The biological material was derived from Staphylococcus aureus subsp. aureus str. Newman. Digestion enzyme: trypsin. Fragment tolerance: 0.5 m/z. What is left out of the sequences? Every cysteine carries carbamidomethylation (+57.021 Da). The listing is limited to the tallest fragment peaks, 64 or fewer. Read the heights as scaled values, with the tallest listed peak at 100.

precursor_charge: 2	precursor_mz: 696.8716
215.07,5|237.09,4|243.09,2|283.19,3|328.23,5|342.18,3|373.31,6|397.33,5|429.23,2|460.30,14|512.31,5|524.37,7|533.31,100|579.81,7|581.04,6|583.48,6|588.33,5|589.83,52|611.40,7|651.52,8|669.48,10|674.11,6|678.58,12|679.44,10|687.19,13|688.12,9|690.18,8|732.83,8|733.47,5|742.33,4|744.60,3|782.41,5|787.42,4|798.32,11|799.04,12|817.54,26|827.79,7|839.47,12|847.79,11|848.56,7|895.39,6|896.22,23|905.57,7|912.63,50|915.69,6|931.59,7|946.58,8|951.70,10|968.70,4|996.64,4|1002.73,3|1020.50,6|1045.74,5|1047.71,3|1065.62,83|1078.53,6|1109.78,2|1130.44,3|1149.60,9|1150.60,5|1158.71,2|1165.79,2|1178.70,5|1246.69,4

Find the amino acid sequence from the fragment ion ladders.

Charge 2+ and m/z 696.8716 put the neutral mass of the precursor at 1391.729 Da.

y ions, from the C-terminus, starting at water plus a proton (19.018):
y ion 512.31: +493.29 = residues left unassigned
y ion 611.40: +99.09 = V
y ion 839.47: +228.07 = maybe D + L/I, or E + V, or M + P, or N + N; order not shown
y ion 1065.62: +226.15 = maybe E + P, or L/I + L/I; order not shown
y ion 1178.70: +113.08 = L/I
Last y ion to MH+: 214.04 = maybe D + V, or L/I + T; order not shown

b ladder from the N-terminus, baseline proton = 1.007:
b2 215.07: +214.06 = maybe D + V, or L/I + T; order not shown
b3 328.23: +113.16 = L/I
b ion 669.48: +341.25 = residues left unassigned
b ion 782.41: +112.93 = L/I
b ion 996.64: +214.23 = maybe D + V, or L/I + T; order not shown
b ion 1109.78: +113.14 = L/I
b ion 1246.69: +136.91 = H
From the end of the b ladder to the whole peptide (MH+, less water): 128.04 = K/Q

Across the two ladders, b 669.48 to the complement of y 839.47: 115.21 = D
Across the two ladders, b 996.64 to the complement of y 512.31: 115.21 = D

So far the sequence reads <214.06>L<226.15>DLVDLH(K/Q), with masses in place of the unread parts. Any L could be I.

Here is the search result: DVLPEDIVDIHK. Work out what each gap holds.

The gap of 214.06 is DV, calculated 214.095.
The gap of 226.15 is PE, calculated 226.095.
The whole peptide comes to 1391.730 Da, against 1391.729 measured.

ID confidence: 99%
Marked peaks:
b2	215.07
b3	328.23
y4	512.31
y9^2+	533.31
y10^2+	589.83
y5	611.40
b6	669.48
b7	782.41
y7	839.47
b9	996.64
y9-H2O	1047.71
y9	1065.62
b10	1109.78
y10	1178.70
b11	1246.69